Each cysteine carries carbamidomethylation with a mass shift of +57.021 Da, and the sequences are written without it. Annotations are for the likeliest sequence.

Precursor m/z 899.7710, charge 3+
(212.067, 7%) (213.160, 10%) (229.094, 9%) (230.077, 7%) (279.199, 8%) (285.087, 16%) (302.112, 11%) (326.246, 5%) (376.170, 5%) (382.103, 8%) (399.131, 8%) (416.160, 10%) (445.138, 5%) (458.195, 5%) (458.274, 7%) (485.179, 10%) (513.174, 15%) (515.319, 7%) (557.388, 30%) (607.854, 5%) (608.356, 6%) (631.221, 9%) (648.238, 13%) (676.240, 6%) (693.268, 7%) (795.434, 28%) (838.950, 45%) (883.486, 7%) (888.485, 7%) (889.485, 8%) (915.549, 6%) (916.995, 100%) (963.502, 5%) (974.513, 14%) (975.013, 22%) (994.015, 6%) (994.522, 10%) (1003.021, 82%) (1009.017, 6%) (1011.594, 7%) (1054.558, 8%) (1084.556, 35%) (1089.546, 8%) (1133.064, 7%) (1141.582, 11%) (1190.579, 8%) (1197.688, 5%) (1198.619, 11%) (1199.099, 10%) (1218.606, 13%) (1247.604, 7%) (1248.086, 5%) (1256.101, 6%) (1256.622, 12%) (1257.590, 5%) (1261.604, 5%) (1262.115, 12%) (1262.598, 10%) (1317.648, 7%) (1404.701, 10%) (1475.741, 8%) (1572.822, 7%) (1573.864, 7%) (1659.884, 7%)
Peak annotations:
m/z 916.995: y16(2+)
m/z 1003.021: y18(2+)
m/z 838.950: y14(2+)
m/z 1084.556: y19(2+)
m/z 557.388: y4
m/z 795.434: y13(2+)
m/z 975.013: y17(2+)+i
m/z 513.174: b4-NH3
m/z 974.513: y17(2+)
m/z 1262.115: b22(2+)
m/z 1141.582: y20(2+)
m/z 302.112: b2
m/z 416.160: b3
m/z 994.522: y18-NH3(2+)
m/z 229.094: NN internal
m/z 399.131: b3-NH3
m/z 279.199: y4(2+)
m/z 888.485: y15(2+)
m/z 693.268: b5
m/z 1011.594: y9-NH3
m/z 1659.884: y14-NH3
m/z 230.077: DN internal
m/z 458.274: y8(2+)
m/z 1247.604: y22-NH3(2+)
m/z 1572.822: y13-NH3
m/z 1133.064: y20-NH3(2+)
m/z 1256.101: y22(2+)
m/z 915.549: y8
m/z 994.015: y18-H2O(2+)
m/z 676.240: b5-NH3
m/z 608.356: y10(2+)+i
m/z 1197.688: y10-NH3
m/z 376.170: PMF internal
m/z 607.854: y10(2+)
Assignment: WDNNYGDGVSPMFWIGSVDILRR
Certainty: 99%
Molecular formula: C122H177N33O35S | Monoisotopic mass: 2696.2806 Da | Share of listed intensity explained: 69% | Bond coverage: 14 of 22 | Protein: Protein-glutamine gamma-glutamyltransferase 2 (TGM2, A0A0B8RZZ6)

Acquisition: Organism of origin: Sus scrofa domesticus. For digestion, trypsin was used. Spectra were recorded on Q Exactive HF using HCD fragmentation.